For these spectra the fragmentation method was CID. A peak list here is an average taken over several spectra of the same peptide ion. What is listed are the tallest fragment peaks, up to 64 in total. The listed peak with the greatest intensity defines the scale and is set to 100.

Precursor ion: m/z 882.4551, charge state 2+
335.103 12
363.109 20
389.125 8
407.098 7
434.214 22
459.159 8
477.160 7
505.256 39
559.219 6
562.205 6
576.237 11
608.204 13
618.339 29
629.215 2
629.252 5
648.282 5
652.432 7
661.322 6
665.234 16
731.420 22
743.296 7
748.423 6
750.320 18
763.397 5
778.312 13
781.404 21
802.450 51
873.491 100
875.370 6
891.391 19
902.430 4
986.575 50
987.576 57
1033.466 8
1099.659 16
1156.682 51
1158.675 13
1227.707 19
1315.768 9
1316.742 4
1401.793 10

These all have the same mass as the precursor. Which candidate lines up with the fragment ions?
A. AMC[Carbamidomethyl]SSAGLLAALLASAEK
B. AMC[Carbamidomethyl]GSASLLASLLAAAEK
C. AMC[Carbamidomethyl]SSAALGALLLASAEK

Answer: A (AMC[Carbamidomethyl]SSAGLLAALLASAEK).

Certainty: 99%
Peak assignments:
873.491  y9
987.576  y10 iso1
802.450  y8
1156.682  y12
986.575  y10
505.256  y5
618.339  y6
731.420  y7
434.214  y4
781.404  y16++
363.109  b3
1227.707  y13
891.391  b9
750.320  a8
1099.659  y11
665.234  b7
778.312  b8
608.204  b6
335.103  int(C[Carbamidomethyl]SS)
1401.793  y15
1033.466  b11